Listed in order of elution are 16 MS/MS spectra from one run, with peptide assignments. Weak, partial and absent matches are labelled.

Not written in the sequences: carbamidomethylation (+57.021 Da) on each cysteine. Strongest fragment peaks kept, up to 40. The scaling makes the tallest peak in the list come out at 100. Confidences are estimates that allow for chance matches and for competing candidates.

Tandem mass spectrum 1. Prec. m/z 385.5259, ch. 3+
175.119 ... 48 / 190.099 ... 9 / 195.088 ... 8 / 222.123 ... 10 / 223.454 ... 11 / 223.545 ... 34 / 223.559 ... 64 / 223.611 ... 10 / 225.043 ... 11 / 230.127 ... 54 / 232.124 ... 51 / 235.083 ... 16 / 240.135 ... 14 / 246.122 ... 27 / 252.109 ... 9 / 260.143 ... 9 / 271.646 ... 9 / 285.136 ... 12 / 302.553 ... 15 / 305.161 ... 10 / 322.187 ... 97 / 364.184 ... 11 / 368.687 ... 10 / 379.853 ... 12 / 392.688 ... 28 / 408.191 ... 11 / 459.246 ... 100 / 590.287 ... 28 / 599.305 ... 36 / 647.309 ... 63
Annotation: y1 (175.119), int(HG) (195.088), y3²⁺ (230.127), b2-NH3 (240.135), b4-NH3²⁺ (246.122), int(NH) (252.109), int(HF) (285.136), y2-NH3 (305.161), y2 (322.187), p-NH3³⁺ (379.853), y6²⁺ (392.688), b7-H2O²⁺ (408.191), y3 (459.246), y4 (590.287), y5 (647.309)
Ranked matches:
#1 QKNHGMHFR	high, 99%
Bonds covered: 6 of 8 | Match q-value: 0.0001 | Observed mass: 1153.556 Da

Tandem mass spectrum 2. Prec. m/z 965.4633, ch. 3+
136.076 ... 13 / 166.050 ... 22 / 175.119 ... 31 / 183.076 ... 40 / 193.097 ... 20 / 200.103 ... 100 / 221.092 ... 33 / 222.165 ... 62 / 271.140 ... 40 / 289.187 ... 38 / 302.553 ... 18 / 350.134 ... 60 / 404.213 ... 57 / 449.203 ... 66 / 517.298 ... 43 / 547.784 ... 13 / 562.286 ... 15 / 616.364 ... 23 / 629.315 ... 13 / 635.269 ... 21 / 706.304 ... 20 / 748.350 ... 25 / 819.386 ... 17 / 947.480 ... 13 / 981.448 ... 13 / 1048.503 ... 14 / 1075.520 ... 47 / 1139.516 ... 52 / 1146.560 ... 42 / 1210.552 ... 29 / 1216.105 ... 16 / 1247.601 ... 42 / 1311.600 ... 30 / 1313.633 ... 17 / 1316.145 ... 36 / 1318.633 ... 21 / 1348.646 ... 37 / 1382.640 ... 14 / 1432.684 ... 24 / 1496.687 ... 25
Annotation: imm. Y (136.076), y1 (175.119), b2-NH3 (183.076), b2 (200.103), b3 (271.140), y7 (981.448), y9-CH4SO (1075.520), y9 (1139.516), y10-CH4SO (1146.560), y10 (1210.552), y11-CH4SO (1247.601), y11 (1311.600), y12-CH4SO (1318.633), y12 (1382.640), y13-CH4SO (1432.684), y13 (1496.687)
Ranked matches:
#1 AQAETGEIKGHYLNATAGTCEEM[+15.9949]IKR	fairly high, 90%
Bonds covered: 9 of 25 | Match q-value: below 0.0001 | Observed mass: 2893.368 Da

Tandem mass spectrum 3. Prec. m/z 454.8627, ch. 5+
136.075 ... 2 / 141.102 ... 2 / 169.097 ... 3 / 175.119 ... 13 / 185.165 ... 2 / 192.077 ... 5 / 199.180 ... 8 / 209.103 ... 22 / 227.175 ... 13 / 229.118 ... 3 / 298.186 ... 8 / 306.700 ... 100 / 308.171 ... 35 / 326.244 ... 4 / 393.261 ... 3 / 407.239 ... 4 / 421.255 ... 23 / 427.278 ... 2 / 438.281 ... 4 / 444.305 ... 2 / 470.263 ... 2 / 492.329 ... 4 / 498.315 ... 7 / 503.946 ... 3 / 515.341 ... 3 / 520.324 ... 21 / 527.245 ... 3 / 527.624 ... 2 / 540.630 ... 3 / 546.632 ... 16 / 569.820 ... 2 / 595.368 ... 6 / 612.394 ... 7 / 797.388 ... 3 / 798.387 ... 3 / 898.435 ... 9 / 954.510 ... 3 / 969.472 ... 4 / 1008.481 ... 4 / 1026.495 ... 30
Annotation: int(PA-CO) (141.102), int(PA) (169.097), y1 (175.119), b2 (209.103), int(ID) (229.118), y5-NH3²⁺ (298.186), y5²⁺ (306.700), b3 (308.171), int(IVI) (326.244), a4 (393.261), b4 (421.255), y3-NH3 (427.278), int(PALR) (438.281), y3 (444.305), y12³⁺ (470.263), a5 (492.329), y4-NH3 (498.315), y13³⁺ (503.946), y4 (515.341), b5 (520.324), int(PNSID) (527.245), y14³⁺ (527.624), y15³⁺ (546.632), y10²⁺ (569.820), y5-NH3 (595.368), y5 (612.394)
Ranked matches:
#1 AHVIVIGATNRPNSIDPALRR	high, 99%
Bonds covered: 13 of 20 | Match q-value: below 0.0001 | Observed mass: 2269.277 Da

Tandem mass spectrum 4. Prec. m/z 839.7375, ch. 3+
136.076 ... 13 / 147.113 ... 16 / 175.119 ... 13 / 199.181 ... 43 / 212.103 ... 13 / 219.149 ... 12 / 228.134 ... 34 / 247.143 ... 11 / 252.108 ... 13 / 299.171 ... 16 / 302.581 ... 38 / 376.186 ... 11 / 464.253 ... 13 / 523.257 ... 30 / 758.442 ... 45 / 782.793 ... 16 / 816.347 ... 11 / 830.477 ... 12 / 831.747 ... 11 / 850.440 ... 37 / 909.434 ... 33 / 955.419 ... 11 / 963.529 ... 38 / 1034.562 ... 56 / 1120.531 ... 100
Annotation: y1 (147.113), a2 (199.181), int(PN) (212.103), int(VGA) (228.134), y4 (464.253), b9 (850.440), y9 (909.434), b10 (963.529), b11 (1034.562), y11 (1120.531)
Ranked matches:
#1 LISGDHVGALAM[+15.9949]SEPNSGSDVVSMK	fairly high, 90%
Bonds covered: 7 of 24 | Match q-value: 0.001 | Observed mass: 2516.191 Da

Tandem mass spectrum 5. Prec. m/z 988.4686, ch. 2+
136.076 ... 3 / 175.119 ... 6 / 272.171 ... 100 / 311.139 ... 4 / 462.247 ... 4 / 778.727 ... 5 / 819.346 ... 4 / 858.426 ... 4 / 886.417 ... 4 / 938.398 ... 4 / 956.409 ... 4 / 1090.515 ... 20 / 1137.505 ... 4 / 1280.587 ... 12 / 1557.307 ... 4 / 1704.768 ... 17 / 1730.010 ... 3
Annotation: imm. Y (136.076), y1 (175.119), y2 (272.171), b2 (311.139), int(PVGAH) (462.247), a8 (858.426), b8 (886.417), y10 (1090.515), b16 (1704.768)
Ranked matches:
#1 YFNPVGAHPSGYIGEDPR	low, 60%
#2 other	low, 40%
Observed mass: 1974.923 Da

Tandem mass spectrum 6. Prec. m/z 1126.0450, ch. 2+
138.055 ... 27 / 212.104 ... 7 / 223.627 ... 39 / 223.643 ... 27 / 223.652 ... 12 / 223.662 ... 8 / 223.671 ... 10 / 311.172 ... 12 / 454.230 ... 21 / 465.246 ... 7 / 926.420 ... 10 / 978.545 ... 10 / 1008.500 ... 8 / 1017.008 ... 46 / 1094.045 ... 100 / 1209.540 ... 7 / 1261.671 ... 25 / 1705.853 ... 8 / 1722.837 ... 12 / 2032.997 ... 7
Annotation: int(PNV) (311.172), y4 (454.230), b5-CH4SO (465.246), y9 (926.420), y19-NH3²⁺ (1008.500), y19²⁺ (1017.008), p-CH4SO²⁺ (1094.045), y12 (1209.540), b12-CH4SO (1261.671), y16 (1722.837), y19 (2032.997)
Ranked matches:
#1 AM[+15.9949]PNVLMLRPADGNETAGSYK	fairly high, 90%
Bonds covered: 5 of 20 | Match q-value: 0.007 | Observed mass: 2250.075 Da

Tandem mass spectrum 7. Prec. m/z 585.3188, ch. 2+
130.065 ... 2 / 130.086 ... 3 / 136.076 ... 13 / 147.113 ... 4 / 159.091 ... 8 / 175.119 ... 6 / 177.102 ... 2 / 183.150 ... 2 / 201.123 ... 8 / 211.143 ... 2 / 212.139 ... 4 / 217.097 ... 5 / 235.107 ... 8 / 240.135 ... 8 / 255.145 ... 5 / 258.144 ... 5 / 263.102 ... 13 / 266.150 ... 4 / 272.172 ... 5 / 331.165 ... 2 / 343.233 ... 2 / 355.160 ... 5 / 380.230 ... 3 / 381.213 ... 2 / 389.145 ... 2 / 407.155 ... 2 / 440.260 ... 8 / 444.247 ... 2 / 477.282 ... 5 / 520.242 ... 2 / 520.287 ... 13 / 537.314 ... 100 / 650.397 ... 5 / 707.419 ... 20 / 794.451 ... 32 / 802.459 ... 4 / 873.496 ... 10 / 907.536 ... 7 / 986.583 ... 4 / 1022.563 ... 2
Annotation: y1 (175.119), int(IP-CO) (183.150), int(LS) (201.123), int(IP) (211.143), a2 (235.107), int(LSG-H2O) (240.135), y2-NH3 (255.145), int(LSG) (258.144), b2 (263.102), int(PPA) (266.150), y2 (272.172), y4 (440.260), b5 (520.242), y5-NH3 (520.287), y5 (537.314), y6 (650.397), y7 (707.419), y8 (794.451), y9 (907.536), y10 (1022.563)
Ranked matches:
#1 FDLSGIPPAPR	high, 99%
Bonds covered: 9 of 10 | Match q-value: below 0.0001 | Observed mass: 1168.623 Da

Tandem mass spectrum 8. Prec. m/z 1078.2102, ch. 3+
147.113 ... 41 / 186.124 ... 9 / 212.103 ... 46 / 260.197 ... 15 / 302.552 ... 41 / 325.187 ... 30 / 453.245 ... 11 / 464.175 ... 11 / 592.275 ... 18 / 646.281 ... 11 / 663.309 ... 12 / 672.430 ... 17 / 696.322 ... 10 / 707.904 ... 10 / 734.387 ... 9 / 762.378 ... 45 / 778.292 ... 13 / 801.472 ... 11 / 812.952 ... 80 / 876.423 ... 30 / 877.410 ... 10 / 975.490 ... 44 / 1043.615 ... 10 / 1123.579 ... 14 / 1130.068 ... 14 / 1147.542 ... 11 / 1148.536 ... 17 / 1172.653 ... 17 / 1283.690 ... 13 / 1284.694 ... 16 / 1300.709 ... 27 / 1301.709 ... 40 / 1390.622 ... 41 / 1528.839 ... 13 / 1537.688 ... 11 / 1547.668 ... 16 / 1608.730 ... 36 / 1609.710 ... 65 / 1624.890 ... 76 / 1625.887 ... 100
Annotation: y1 (147.113), int(PN) (212.103), y2 (260.197), int(PNI) (325.187), int(PNIQ) (453.245), int(YGQD) (464.175), b5 (592.275), b6-NH3 (646.281), b6 (663.309), y6 (672.430), a7 (734.387), b7 (762.378), y7 (801.472), y14²⁺ (812.952), b8 (876.423), b9 (975.490), y9 (1043.615), b11 (1147.542), y10 (1172.653), y11-NH3 (1283.690), y11-NH3+i (1284.694), y11 (1300.709), y11+i (1301.709), b14 (1390.622), b15 (1537.688), b16 (1608.730), y14 (1624.890), y14+i (1625.887)
Ranked matches:
#1 KYGQDAVNVGDEGGFAPNIQENKEGLELLK	high, 99%
Bonds covered: 16 of 29 | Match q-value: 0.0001 | Observed mass: 3231.609 Da

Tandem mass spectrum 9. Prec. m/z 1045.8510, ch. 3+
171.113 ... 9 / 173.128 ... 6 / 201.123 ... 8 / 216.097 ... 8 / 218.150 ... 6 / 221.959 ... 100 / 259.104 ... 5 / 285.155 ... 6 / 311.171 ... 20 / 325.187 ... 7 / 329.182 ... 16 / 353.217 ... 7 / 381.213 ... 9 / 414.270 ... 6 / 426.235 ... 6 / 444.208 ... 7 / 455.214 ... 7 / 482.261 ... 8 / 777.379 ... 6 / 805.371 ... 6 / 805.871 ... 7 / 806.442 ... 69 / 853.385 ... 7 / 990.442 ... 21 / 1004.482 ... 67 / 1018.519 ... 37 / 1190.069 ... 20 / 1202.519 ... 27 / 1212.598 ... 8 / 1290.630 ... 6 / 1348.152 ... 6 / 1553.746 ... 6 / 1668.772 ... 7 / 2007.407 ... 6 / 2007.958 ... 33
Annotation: b2 (171.113), y2-NH3 (201.123), int(GAS) (216.097), y2 (218.150), int(SNG) (259.104), int(NGI) (285.155), b4-H2O (311.171), int(PNL) (325.187), b4 (329.182), y3 (381.213), int(PNLT) (426.235), int(PLED) (455.214), y4 (482.261), y14²⁺ (777.379), y7 (806.442), y18²⁺ (1004.482), y9 (1018.519), y22²⁺ (1190.069), y11 (1212.598), y14 (1553.746), y15 (1668.772), y18 (2007.958)
Ranked matches:
#1 LGASLDSISNGIPLEDFGHGHPDPNLTYAK	fairly high, 90%
Bonds covered: 12 of 29 | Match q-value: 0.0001 | Observed mass: 3134.531 Da

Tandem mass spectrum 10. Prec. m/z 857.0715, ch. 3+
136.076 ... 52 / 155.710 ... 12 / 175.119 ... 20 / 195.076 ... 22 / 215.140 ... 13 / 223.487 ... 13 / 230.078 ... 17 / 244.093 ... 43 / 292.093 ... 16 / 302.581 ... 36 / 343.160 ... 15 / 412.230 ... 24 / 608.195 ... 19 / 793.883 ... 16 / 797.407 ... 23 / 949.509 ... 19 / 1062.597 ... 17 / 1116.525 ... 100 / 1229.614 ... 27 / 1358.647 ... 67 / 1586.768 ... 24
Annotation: b2-NH3 (195.076), int(DGG) (230.078), int(QD) (244.093), int(VQD) (343.160), y3 (412.230), y13²⁺ (793.883), y6 (797.407), y9 (1116.525), y10 (1229.614), y11 (1358.647), y13 (1586.768)
Ranked matches:
#1 NPDDGGSIVQDLEISTMFTHHQK	fairly high, 90%
Bonds covered: 6 of 22 | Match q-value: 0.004 | Observed mass: 2568.193 Da

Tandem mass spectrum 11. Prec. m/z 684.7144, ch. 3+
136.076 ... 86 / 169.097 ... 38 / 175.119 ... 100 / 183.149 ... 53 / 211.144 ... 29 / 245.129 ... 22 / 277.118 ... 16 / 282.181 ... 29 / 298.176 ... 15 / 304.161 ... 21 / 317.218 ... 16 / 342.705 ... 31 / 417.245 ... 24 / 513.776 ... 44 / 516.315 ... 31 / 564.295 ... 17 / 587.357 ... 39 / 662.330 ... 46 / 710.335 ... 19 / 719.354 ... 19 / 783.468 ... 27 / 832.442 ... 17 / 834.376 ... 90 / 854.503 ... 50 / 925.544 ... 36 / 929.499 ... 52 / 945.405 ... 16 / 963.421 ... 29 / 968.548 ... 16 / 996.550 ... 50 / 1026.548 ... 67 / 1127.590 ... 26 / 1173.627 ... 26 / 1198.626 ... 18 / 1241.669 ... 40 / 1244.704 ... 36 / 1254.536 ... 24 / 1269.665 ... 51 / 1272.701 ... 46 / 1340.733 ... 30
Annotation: y1 (175.119), int(PAI) (282.181), y6²⁺ (342.705), y4 (516.315), b11²⁺ (564.295), y5 (587.357), y7 (783.468), y8 (854.503), y9 (925.544), a10 (968.548), b10 (996.550), b11 (1127.590), b12 (1198.626), a13 (1241.669), b13 (1269.665)
Ranked matches:
#1 GDATALRPTLMAAVPAILDR	fairly high, 90%
Bonds covered: 8 of 19 | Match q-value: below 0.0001 | Observed mass: 2051.121 Da

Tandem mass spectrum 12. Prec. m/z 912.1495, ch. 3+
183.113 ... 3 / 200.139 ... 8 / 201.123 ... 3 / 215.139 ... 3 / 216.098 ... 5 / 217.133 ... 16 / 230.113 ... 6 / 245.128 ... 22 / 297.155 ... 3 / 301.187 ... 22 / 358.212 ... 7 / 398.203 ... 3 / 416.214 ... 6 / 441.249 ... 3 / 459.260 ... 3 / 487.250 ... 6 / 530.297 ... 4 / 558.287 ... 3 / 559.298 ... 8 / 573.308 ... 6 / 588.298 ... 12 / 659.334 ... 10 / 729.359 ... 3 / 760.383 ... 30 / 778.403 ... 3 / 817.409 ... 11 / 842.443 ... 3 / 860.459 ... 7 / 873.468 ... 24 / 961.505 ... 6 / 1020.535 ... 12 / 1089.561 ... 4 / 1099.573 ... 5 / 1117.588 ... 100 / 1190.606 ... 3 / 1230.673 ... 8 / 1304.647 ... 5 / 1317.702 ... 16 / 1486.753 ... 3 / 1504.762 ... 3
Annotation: b2-NH3 (183.113), b2 (200.139), int(LS) (201.123), int(LT) (215.139), int(TN) (216.098), int(PF-CO) (217.133), int(TQ) (230.113), int(PF) (245.128), y3 (301.187), int(LPF) (358.212), y4-H2O (398.203), y4 (416.214), int(PFIT) (459.260), y5 (487.250), int(PFITA) (530.297), y11²⁺ (559.298), b5 (573.308), y6 (588.298), y7 (659.334), b7-H2O (729.359), y8 (760.383), b8-H2O (842.443), b8 (860.459), y9 (873.468), b9 (961.505), y10 (1020.535), b10 (1089.561), y11-H2O (1099.573), y11 (1117.588), b11 (1190.606), y12 (1230.673), b12 (1304.647), y13 (1317.702), b14-H2O (1486.753), b14 (1504.762)
Ranked matches:
#1 AKMELSSLTQTNISLPFITATADGPK	high, 99%
Bonds covered: 18 of 25 | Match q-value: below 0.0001 | Observed mass: 2733.427 Da

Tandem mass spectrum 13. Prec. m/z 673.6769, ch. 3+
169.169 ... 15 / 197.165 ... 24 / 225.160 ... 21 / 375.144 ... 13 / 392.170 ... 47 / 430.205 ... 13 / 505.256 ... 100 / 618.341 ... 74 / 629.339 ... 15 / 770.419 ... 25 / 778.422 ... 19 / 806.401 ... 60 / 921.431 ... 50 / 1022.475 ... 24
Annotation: y3-NH3 (375.144), y3 (392.170), y4 (505.256), y5 (618.341), b6 (770.419), y7 (806.401), y8 (921.431), y9 (1022.475)
Ranked matches:
#1 KDNLWLNLTDGMILCGR	fairly high, 90%
Bonds covered: 7 of 16 | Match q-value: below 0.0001 | Observed mass: 2018.009 Da

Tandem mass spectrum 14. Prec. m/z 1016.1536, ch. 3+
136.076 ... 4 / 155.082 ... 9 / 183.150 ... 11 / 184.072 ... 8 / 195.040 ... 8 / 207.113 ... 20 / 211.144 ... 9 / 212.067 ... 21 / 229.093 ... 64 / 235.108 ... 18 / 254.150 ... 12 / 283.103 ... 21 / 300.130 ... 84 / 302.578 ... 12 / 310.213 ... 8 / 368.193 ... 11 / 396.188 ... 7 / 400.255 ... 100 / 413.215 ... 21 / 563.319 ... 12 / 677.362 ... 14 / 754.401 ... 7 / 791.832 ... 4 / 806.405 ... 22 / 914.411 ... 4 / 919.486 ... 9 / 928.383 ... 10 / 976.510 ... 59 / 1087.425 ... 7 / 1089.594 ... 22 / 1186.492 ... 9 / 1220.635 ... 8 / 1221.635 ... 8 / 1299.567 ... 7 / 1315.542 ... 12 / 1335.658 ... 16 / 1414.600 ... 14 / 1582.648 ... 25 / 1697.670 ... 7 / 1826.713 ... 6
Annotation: imm. Y (136.076), int(PG) (155.082), b2-NH3 (212.067), b2 (229.093), int(PGV) (254.150), b3-NH3 (283.103), b3 (300.130), b4-NH3 (396.188), y4 (400.255), b4 (413.215), y5 (563.319), y6 (677.362), y7 (806.405), y8 (919.486), y9 (976.510), y10 (1089.594), y11 (1220.635), y11+i (1221.635), y12 (1335.658)
Ranked matches:
#1 NNAIVCNIGHFDNEIDMLGLENYPGVK	fairly high, 90%
Bonds covered: 12 of 26 | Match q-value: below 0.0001 | Observed mass: 3045.439 Da

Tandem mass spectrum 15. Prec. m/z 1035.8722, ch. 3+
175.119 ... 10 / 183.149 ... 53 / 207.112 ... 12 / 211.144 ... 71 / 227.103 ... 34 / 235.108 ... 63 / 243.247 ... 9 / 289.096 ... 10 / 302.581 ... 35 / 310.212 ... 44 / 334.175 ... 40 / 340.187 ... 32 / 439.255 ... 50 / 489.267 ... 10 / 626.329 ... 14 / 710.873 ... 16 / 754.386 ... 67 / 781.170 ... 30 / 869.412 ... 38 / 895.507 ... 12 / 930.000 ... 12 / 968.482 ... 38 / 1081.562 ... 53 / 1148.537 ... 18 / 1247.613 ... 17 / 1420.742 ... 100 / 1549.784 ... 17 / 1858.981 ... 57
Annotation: int(PI-CO) (183.149), a2 (207.112), int(PI) (211.144), int(EP) (227.103), b2 (235.108), int(CQ) (289.096), int(LVP) (310.212), b3 (334.175), int(PEI) (340.187), int(PIVE) (439.255), y4 (489.267), y5 (626.329), y13²⁺ (710.873), y7 (754.386), y8 (869.412), y17²⁺ (930.000), y9 (968.482), y10 (1081.562), b10 (1148.537), b11 (1247.613), y13 (1420.742), y14 (1549.784), y17 (1858.981)
Ranked matches:
#1 YAVICQENGLVPIVEPEILVDGAHDINK	fairly high, 90%
Bonds covered: 12 of 27 | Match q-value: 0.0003 | Observed mass: 3104.595 Da

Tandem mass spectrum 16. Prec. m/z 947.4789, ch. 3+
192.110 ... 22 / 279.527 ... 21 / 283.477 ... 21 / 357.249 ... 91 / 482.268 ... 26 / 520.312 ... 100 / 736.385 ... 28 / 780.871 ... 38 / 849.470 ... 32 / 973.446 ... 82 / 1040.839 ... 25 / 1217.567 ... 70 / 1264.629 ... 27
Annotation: y3 (357.249), y4 (520.312), y6 (736.385), y7 (849.470), b9 (973.446), b11 (1217.567), y11 (1264.629)
Ranked matches:
#1 DKLIDDSGEPFFVLNSDVISEYPLK	fairly high, 90%
Bonds covered: 7 of 24 | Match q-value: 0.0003 | Observed mass: 2839.415 Da

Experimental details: The sample material stems from Cajanus cajan. Sample conditions: material: leaf. Digestion protease: trypsin. Data were collected on Q Exactive HF.